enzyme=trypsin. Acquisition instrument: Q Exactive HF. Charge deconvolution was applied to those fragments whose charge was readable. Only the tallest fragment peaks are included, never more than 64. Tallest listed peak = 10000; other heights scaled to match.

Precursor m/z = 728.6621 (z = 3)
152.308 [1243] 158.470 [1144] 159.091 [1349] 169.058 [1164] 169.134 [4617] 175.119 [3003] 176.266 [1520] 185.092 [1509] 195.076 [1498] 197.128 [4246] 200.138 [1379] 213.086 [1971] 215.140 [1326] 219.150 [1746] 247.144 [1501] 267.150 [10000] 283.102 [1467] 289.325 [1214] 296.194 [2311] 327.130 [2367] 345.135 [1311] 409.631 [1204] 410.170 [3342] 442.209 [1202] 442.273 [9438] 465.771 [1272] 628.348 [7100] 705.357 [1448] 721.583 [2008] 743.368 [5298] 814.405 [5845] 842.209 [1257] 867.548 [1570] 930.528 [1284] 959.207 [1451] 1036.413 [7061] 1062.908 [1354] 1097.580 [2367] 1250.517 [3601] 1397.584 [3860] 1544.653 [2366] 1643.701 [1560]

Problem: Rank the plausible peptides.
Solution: ETNPVVFFDVC[Cysteinyl]ADGEPLGR
Estimated confidence: fairly confident
Not ruled out: none close

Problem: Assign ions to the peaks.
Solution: PV-CO internal (169.134), y1 (175.119), PV internal (197.128), b2-H2O (213.086), VF-CO internal (219.150), VF internal (247.144), PVV internal (296.194), b3-H2O (327.130), b3 (345.135), FFD internal (410.170), y4 (442.273), y6 (628.348), PVVFFD internal (705.357), y7 (743.368), y8 (814.405), y9 (1036.413), y11 (1250.517), y12 (1397.584), y13 (1544.653), y14 (1643.701)

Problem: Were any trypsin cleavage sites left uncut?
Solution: No site was missed.